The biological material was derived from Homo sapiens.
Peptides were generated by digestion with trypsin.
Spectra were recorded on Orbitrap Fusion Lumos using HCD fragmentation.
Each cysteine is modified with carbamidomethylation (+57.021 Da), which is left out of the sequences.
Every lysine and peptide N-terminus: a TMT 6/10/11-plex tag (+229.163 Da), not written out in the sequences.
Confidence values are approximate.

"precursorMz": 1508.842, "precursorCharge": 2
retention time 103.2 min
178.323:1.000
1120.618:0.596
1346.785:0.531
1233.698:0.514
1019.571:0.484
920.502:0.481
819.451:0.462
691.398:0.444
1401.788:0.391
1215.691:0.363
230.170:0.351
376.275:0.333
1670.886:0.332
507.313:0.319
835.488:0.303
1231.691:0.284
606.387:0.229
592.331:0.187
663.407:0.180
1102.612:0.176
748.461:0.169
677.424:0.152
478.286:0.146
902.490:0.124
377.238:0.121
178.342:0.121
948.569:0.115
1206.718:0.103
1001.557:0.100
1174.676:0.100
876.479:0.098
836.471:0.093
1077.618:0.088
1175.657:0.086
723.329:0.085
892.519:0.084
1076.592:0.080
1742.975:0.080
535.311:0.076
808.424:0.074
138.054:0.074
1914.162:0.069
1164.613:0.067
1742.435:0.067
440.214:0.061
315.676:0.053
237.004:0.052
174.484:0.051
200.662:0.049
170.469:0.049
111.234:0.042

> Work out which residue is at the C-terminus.
Lysine, symbol K.

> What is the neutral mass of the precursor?
It comes to 3015.669 Da, via (m/z − 1.00728) × 2.

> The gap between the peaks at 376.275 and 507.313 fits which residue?
The peaks are 131.038 apart, matching methionine (M) with residue mass 131.040.

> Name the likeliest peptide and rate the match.
FTGGVQTVTLIPGDGIGPEISAAVMK
Confidence: 0.99

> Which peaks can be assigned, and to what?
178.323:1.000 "n/a"
1120.618:0.596 "b(9)"
1346.785:0.531 "b(11)"
1233.698:0.514 "b(10)"
1019.571:0.484 "b(8)"
920.502:0.481 "b(7)"
819.451:0.462 "b(6)"
691.398:0.444 "b(5)"
1401.788:0.391 "y(12)"
1215.691:0.363 "b(10)-H2O"
230.170:0.351 "tag ion"
376.275:0.333 "y(1)"
1670.886:0.332 "y(15)"
507.313:0.319 "y(2)"
835.488:0.303 "y(6)"
1231.691:0.284 "y(10)"
606.387:0.229 "y(3)"
592.331:0.187 "b(4)"
663.407:0.180 "n/a"
1102.612:0.176 "b(9)-H2O"
748.461:0.169 "y(5)"
677.424:0.152 "y(4)"
478.286:0.146 "b(2)"
902.490:0.124 "b(7)-H2O"
377.238:0.121 "b(1)"
178.342:0.121 "n/a"
948.569:0.115 "y(7)"
1206.718:0.103 "n/a"
1001.557:0.100 "b(8)-H2O"
1174.676:0.100 "y(9)"
876.479:0.098 "n/a"
836.471:0.093 "n/a"
1077.618:0.088 "y(8)"
1175.657:0.086 "n/a"
723.329:0.085 "n/a"
892.519:0.084 "n/a"
1076.592:0.080 "n/a"
1742.975:0.080 "n/a"
535.311:0.076 "b(3)"
808.424:0.074 "n/a"
138.054:0.074 "n/a"
1914.162:0.069 "n/a"
1164.613:0.067 "n/a"
1742.435:0.067 "n/a"
440.214:0.061 "int(PGDGI)"
315.676:0.053 "n/a"
237.004:0.052 "n/a"
174.484:0.051 "n/a"
200.662:0.049 "n/a"
170.469:0.049 "n/a"
111.234:0.042 "n/a"

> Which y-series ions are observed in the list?
y1, y2, y3, y4, y5, y6, y7, y8, y9, y10, y12 and y15.

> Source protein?
Isocitrate dehydrogenase [NAD] subunit alpha, mitochondrial (IDH3A, P50213), residues 27 to 52.

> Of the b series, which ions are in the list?
b1, b2, b3, b4, b5, b6, b7, b8, b9, b10 and b11.

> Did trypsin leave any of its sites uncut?
Missed cleavages: none.